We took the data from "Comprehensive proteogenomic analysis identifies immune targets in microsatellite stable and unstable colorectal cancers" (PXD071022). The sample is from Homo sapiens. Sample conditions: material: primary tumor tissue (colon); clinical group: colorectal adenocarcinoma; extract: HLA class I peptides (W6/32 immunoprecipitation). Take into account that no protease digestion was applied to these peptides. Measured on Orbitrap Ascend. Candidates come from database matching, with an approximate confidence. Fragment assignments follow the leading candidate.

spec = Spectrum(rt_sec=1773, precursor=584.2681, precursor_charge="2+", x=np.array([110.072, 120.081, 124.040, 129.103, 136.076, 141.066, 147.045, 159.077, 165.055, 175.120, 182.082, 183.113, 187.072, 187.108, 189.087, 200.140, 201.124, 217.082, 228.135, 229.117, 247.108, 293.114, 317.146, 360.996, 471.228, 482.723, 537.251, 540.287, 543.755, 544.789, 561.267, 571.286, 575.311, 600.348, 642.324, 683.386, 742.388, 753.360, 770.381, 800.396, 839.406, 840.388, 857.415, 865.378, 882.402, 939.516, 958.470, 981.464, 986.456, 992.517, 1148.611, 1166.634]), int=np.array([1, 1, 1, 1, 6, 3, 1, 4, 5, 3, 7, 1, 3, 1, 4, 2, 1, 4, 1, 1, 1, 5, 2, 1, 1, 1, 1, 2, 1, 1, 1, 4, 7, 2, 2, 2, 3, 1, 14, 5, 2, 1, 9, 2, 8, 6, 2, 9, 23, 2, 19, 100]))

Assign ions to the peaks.
136.08 -> Imm-Y, 159.08 -> a2, 182.08 -> y1, 187.07 -> b2, 293.11 -> y2-H2O, 482.72 -> y8-NH3^2, 571.29 -> b5, 642.32 -> b6, 742.39 -> a7, 753.36 -> y6, 770.38 -> b7, 839.41 -> b8-H2O, 840.39 -> b8-NH3, 857.42 -> b8, 865.38 -> y7-NH3, 882.40 -> y7, 981.46 -> y8, 986.46 -> b9

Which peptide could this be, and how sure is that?
GEVERAQSEY 0.99